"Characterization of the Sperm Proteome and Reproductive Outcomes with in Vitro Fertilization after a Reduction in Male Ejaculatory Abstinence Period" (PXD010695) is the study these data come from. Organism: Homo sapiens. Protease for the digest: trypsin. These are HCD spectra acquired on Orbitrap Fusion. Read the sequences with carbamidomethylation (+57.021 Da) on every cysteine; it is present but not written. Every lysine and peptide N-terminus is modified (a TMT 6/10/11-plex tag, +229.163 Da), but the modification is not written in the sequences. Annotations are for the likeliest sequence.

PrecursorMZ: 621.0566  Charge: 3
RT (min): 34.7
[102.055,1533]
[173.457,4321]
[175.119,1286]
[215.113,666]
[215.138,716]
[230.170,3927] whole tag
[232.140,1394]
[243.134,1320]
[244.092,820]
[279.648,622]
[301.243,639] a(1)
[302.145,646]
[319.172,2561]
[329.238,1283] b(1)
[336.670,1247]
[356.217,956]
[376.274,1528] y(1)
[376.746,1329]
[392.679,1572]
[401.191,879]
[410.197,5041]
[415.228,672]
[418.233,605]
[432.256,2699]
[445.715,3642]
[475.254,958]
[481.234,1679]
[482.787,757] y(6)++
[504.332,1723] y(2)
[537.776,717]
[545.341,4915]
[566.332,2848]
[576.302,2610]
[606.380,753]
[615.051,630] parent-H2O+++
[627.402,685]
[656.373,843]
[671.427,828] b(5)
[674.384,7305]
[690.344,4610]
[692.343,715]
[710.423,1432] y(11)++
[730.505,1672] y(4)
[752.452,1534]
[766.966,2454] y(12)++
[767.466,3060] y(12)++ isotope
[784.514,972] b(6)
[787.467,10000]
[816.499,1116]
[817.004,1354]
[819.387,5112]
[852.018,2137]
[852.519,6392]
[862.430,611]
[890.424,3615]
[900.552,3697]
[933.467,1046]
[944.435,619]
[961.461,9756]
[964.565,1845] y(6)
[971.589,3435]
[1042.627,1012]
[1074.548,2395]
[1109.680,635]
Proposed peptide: VLGATLLPDLIQK plus a sodium ion in place of a proton (+21.982 Da), site not determined (40%)
Neutral mass: 1860.148 Da